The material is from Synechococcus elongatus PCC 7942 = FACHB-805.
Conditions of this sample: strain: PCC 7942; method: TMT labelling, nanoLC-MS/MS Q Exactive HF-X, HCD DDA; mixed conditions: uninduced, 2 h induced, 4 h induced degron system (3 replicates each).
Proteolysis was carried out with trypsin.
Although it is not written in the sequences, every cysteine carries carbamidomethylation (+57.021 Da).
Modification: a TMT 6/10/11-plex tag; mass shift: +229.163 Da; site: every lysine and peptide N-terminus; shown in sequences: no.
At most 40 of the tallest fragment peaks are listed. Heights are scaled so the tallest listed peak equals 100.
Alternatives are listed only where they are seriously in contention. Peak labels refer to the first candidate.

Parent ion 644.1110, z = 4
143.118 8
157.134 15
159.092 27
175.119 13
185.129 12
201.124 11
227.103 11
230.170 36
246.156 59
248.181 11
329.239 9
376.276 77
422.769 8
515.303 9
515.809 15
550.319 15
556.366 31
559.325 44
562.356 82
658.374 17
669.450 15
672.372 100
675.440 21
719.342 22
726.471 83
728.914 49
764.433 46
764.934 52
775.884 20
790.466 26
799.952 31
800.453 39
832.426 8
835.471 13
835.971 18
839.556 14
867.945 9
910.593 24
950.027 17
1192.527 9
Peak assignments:
175.119	y1 +R
246.156	y2 +A
719.342	y13 2+
775.884	y14 2+ +I
832.426	y15 2+ +I
867.945	y16 2+ +A
329.239	b1 +V
556.366	b4 +LGG
669.450	b5 +I
726.471	b6 +G
839.556	b7 +I
910.593	b8 +A
230.170	cleaved tag
Ranking:
  VLGGIGIAIISTSQGIMTDRDAR - 0.90
Modified residues: only the fixed ones | Monoisotopic mass: 2572.4210 Da | Explained intensity: 30% | Bonds covered: 10 of 22 | From protein: Small ribosomal subunit protein uS8 (rpsH, Q31L20) | Protein positions: 98-120 | Species: Synechococcus elongatus | Measured neutral mass: 2572.415 Da